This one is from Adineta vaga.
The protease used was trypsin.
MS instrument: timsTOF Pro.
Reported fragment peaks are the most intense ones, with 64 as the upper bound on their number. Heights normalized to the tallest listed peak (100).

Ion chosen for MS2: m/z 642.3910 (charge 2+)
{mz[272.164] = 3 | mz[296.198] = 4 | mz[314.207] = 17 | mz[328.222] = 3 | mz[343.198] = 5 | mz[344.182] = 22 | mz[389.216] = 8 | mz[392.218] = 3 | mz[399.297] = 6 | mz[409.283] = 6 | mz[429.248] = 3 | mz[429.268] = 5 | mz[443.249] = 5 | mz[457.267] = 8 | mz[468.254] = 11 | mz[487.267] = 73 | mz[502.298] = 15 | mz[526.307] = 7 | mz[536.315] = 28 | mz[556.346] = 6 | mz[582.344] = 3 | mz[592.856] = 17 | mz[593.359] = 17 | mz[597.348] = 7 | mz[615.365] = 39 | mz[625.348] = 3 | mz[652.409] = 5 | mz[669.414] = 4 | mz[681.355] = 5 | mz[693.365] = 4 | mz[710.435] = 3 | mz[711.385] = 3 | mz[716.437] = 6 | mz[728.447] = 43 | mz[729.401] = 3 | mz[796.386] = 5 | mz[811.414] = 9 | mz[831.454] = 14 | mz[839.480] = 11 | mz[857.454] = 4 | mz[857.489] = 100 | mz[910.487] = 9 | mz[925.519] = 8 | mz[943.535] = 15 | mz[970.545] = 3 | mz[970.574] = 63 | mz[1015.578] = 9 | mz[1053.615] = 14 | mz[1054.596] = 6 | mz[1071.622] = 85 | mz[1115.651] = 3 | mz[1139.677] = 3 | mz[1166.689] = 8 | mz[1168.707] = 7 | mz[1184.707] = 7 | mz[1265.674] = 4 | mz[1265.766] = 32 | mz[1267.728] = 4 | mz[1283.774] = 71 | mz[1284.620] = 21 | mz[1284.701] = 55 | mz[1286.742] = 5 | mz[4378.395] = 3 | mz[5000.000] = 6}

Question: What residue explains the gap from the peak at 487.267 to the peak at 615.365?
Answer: The two peaks differ by 128.098; this matches lysine (K), residue mass 128.095.

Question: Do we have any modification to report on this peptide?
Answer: No reportable modification.

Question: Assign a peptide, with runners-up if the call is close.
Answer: VLTIEIKPGWK
Chance of being right: 0.99

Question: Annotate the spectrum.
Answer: 487.267 y(4), 615.365 y(5), 728.447 y(6), 857.489 y(7), 429.248 y(7)^2+, 970.574 y(8), 1071.622 y(9), 536.315 y(9)^2+, 1184.707 y(10), 592.856 y(10)^2+, 314.207 b(3), 669.414 b(6), 839.480 y(7)-H2O, 1053.615 y(9)-H2O, 1054.596 y(9)-NH3, 1166.689 y(10)-H2O, 296.198 b(3)-H2O, 409.283 b(4)-H2O, 1283.774 parent, 328.222 int. LTI, 344.182 int. TIE, 457.267 int. LTIE, 593.359 y(10)^2+ M+1

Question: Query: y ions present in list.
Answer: y4, y5, y6, y7, y8, y9 and y10.